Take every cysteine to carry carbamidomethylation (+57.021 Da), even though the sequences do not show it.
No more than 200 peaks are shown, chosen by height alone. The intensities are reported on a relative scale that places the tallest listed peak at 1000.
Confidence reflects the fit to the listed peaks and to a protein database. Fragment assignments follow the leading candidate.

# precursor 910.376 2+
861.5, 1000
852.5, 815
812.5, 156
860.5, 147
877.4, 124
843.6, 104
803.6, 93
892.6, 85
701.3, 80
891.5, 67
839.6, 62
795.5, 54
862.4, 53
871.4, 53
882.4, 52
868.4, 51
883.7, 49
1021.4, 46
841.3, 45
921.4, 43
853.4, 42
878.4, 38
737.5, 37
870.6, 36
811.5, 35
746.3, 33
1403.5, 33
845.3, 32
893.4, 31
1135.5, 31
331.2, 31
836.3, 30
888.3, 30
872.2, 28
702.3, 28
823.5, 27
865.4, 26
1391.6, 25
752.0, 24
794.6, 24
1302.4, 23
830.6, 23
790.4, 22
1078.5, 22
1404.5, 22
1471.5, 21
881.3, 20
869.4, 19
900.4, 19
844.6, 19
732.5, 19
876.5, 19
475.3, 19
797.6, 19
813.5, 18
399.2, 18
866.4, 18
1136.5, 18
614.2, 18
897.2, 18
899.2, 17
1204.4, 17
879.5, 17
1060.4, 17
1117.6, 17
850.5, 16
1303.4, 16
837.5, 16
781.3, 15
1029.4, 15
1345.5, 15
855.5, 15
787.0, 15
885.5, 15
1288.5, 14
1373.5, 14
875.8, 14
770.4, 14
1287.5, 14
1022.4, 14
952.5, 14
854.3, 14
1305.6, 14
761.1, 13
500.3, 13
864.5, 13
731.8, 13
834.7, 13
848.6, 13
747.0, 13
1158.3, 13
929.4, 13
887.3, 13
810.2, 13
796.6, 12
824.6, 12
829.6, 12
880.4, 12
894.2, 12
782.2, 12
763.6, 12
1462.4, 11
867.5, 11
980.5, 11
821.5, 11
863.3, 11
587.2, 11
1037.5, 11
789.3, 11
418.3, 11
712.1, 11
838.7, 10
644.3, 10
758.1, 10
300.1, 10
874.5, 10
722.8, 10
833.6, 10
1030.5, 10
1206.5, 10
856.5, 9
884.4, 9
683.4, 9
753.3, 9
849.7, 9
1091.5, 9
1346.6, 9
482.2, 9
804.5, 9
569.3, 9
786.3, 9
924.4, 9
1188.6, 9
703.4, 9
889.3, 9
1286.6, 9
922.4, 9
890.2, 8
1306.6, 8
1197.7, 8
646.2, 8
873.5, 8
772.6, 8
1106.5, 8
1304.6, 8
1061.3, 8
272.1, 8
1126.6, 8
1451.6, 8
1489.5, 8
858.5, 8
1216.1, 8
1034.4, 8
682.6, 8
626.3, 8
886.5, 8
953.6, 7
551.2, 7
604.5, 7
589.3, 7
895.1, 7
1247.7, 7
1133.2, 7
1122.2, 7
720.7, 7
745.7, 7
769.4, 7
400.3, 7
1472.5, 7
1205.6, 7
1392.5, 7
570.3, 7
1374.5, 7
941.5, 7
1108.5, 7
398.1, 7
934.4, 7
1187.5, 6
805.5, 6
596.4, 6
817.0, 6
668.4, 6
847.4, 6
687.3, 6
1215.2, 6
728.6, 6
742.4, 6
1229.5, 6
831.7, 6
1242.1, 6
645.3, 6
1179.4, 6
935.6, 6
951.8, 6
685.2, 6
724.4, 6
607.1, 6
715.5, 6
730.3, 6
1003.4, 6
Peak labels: 331.2 [y3+ +PSK]; 701.3 [y7+]; 868.4 [y8+ +S[Phospho]]; 1078.5 [y10+ +PL]; 1135.5 [y11+ +G]; 1302.4 [y12+ +S[Phospho]]; 1403.5 [y13+ +T]; 752.0 [y14++ +V]; 795.5 [y15++ +S]; 883.7 [y9-H3PO4+]; 746.3 [y15-H3PO4++]; 1021.4 [b10-H3PO4+]; 1391.6 [b14-H3PO4+]; 1471.5 [b14-H2O+]; 861.5 [precursor-H3PO4++]; 869.4 [y8+ M+1]; 1022.4 [b10-H3PO4+ M+1]; 1136.5 [y11+ M+1]; 1303.4 [y12+ M+1]; 1392.5 [b14-H3PO4+ M+1]; 1472.5 [b14-H2O+ M+1]
Potential peptides: {"TESVTS[Phospho]GPLS[Phospho]PEGSPSK": "80%", "TESVT[Phospho]SGPLS[Phospho]PEGSPSK": "10%", "TESVTS[Phospho]GPLSPEGS[Phospho]PSK": "5%"}
The site of the modification is ambiguous.
Protein match: Beta-adducin (Add2, Q9QYB8)

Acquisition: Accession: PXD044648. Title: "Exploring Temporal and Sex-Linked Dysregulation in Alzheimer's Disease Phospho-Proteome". The sample analysed here came from Mus musculus. Conditions of this sample: material: hippocampus; time: 9 months of age; extract: TiO2-enriched phosphopeptides. The proteins had been digested by trypsin. Instrument and fragmentation method: LTQ Orbitrap Elite, CID. MS2 resolution: low (0.5 m/z tolerance).